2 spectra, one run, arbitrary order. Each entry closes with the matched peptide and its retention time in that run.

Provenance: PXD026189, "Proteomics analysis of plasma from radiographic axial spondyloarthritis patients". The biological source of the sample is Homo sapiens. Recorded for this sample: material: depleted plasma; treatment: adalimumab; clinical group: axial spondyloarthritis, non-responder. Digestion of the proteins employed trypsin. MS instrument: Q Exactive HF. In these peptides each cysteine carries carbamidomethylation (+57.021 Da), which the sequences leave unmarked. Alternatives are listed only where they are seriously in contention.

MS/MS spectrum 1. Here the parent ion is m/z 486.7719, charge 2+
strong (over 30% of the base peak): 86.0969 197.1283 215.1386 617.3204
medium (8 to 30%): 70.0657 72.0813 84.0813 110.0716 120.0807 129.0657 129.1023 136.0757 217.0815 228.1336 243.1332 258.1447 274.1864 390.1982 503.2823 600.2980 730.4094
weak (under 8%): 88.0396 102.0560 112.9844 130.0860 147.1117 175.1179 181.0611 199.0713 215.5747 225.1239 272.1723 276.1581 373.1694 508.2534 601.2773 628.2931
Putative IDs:
#1 EILNINQ(+0.98)K [0.98]
Fragment ions:
- y1, 147.1117
- y2, 276.1581
- y3, 390.1982
- y4, 503.2823
- y5, 617.3204
- y6, 730.4094
- b2, 243.1332
- y1-H2O, 129.1023
- y1-NH3, 130.0860
- y2-H2O, 258.1447
- y3-NH3, 373.1694
- y5-NH3, 600.2980
- b2-H2O, 225.1239
- a1, 102.0560
- a2, 215.1386
- int LN, 228.1336
- imm(K-NH3), 84.0813
- imm(L/I), 86.0969
RT: 38.5 min

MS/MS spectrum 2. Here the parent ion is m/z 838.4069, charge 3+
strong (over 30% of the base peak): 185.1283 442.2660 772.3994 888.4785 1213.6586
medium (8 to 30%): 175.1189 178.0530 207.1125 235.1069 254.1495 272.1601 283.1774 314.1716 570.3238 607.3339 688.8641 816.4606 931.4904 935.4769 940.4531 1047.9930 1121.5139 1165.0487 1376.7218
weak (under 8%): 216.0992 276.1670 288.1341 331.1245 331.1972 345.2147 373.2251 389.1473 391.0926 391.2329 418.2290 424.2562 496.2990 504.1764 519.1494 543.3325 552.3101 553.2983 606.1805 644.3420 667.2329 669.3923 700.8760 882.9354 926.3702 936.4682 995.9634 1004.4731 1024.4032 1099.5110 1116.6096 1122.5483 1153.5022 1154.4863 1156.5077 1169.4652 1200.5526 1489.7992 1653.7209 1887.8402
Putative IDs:
#1 IASFSQN(+0.98)CDIYPGKDFVQPPTK [0.90]
#2 IASFSQ(+0.98)NCDIYPGKDFVQPPTK [0.05]
Same sequence; the site is what is uncertain.
Fragment ions, assuming the first:
- y3, 345.2147
- y4, 442.2660
- y5, 570.3238
- y6, 669.3923
- y7, 816.4606
- y8, 931.4904
- y10, 1116.6096
- y11, 1213.6586
- y11++, 607.3339
- y12, 1376.7218
- y12++, 688.8641
- y13, 1489.7992
- y15++, 882.9354
- y16++, 940.4531
- y17++, 1004.4731
- y18++, 1047.9930
- y20++, 1165.0487
- y21++, 1200.5526
- b2, 185.1283
- b3, 272.1601
- b9, 1024.4032
- y4-H2O, 424.2562
- y5-H2O, 552.3101
- y5-NH3, 553.2983
- y17-NH3++, 995.9634
- b3-H2O, 254.1495
- int SF-CO, 207.1125
- int SQ, 216.0992
- int SF, 235.1069
- int PGK, 283.1774
- int SQN(+0.98), 331.1245
- int CDI, 389.1473
- int N(+0.98)CD, 391.0926
- int N(+0.98)CDI, 504.1764
- int QN(+0.98)CD, 519.1494
- int PGKDFV, 644.3420
RT: 62.8 min